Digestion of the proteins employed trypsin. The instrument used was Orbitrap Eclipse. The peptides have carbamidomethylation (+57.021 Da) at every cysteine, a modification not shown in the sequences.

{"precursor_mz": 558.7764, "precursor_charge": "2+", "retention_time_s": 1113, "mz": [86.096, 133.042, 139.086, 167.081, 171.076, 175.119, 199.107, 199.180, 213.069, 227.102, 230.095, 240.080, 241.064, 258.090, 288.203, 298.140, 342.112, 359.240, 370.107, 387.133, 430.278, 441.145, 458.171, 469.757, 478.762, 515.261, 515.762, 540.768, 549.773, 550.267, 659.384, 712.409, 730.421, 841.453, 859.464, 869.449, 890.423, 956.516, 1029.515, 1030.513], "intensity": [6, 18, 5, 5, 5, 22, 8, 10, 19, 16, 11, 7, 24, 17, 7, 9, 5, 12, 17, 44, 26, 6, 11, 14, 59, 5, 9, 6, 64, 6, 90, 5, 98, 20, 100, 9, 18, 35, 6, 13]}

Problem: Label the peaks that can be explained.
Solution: y1+ 175.119 | y2+ 288.203 | y3+ 359.240 | y4+ 430.278 | y6+ 659.384 | y7+ 730.421 | y8+ 859.464 | y9+ 956.516 | y9++ 478.762 | b2+ 258.090 | b3+ 387.133 | b4+ 458.171 | y7-H2O+ 712.409 | y8-H2O+ 841.453 | y9-H2O++ 469.757 | b2-H2O+ 240.080 | a1+ 133.042 | a2+ 230.095 | parent-H2O++ 549.773 | parent-NH3++ 550.267 | int(PE-CO) 199.107 | int(PE) 227.102 | int(PEA) 298.140 | immonium L/I 86.096

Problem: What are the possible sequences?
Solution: CPEATQAALR
Probability correct: 99%
Lower-ranked matches: none

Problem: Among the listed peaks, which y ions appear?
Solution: y1, y2, y3, y4, y6, y7, y8 and y9.

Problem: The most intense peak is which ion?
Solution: The annotation at m/z 859.464 is y8+, which stands for the last 8 residues (EATQAALR), charge 1+.

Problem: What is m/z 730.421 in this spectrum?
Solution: mz=730.421; ion=y7+; description=the last 7 residues (ATQAALR), charge 1+